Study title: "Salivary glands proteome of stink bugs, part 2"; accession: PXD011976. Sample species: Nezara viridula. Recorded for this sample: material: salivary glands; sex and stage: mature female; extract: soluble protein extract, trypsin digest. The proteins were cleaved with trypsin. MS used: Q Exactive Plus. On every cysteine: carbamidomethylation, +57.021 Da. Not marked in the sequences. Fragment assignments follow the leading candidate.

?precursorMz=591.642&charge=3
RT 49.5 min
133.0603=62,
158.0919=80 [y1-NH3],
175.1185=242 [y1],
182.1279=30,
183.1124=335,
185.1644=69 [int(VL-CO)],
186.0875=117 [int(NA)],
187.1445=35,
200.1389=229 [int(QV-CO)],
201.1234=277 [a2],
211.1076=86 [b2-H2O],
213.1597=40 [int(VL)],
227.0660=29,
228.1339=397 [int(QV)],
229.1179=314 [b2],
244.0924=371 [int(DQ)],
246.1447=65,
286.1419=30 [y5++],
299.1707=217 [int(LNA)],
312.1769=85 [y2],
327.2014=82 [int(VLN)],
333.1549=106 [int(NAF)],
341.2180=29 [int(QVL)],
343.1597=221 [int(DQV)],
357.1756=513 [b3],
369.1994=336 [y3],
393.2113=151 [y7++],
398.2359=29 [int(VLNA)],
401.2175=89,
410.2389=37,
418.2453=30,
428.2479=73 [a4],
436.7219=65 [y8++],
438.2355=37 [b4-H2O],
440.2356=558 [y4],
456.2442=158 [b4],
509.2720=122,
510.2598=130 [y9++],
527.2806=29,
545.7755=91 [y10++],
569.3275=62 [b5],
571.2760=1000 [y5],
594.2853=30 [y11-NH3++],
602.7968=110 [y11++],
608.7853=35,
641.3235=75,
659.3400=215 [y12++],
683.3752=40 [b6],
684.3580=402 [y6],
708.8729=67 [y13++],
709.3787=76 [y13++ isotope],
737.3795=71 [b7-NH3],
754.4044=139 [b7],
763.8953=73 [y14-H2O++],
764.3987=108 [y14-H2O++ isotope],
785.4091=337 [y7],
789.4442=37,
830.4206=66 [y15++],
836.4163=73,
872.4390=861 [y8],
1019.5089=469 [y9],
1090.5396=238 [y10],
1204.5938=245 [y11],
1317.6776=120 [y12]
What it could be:
* LDQVLNAFSTIMAGHR | 99%
Elemental formula: C77H125N23O23S
Intensity explained: 90%
Cleavages seen: 15 of 15
From protein: Oligomycin sensitivity conferral protein (NEZAVI_LOCUS1067, A0A9P0H1H8)
Residues: 116-131
Precursor neutral mass: 1771.904 Da
Order taken from the database: none